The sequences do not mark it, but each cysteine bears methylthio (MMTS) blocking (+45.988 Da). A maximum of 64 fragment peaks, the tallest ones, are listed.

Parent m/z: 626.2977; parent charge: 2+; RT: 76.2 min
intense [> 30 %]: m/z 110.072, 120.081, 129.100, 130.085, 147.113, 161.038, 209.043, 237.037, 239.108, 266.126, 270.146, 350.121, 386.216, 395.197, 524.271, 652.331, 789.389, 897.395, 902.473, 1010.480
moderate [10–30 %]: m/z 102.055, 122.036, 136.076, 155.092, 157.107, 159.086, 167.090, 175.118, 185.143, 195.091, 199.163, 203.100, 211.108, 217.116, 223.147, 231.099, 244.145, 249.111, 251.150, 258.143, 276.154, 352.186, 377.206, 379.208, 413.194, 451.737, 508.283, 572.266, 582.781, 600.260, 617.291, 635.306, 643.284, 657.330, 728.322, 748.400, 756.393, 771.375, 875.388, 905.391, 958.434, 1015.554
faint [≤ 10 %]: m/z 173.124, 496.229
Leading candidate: SCLLHQFTEK (99%)
Chemical formula: C54H86N14O16S2
Theoretical neutral mass: 1250.5788 Da
Mass error: +1.7 ppm
Backbone bonds with an ion: 9 of 9
Order taken from the database: none
Peak assignments: 147.113 (y1); 276.154 (y2); 377.206 (y3); 524.271 (y4); 652.331 (y5); 789.389 (y6); 395.197 (y6++); 902.473 (y7); 451.737 (y7++); 1015.554 (y8); 508.283 (y8++); 582.781 (y9++); 237.037 (b2); 350.121 (b3); 600.260 (b5); 728.322 (b6); 875.388 (b7); 130.085 (y1-NH3); 258.143 (y2-H2O); 635.306 (y5-NH3); 771.375 (y6-H2O); 958.434 (b8-H2O); 209.043 (a2); 572.266 (a5); 617.291 (parent-H2O++); 231.099 (internal-TE); 251.150 (internal-LH); 266.126 (internal-HQ); 379.208 (internal-LHQ); 413.194 (internal-HQF); 102.055 (imm. E); 110.072 (imm. H); 120.081 (imm. F)

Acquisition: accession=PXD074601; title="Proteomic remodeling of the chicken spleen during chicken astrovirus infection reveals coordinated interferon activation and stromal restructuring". This one is from Gallus gallus. Experimental condition: strain: specific-pathogen-free White Leghorn; material: spleen; time: 4 days post-infection. enzyme=trypsin. The instrument in this experiment was Q Exactive.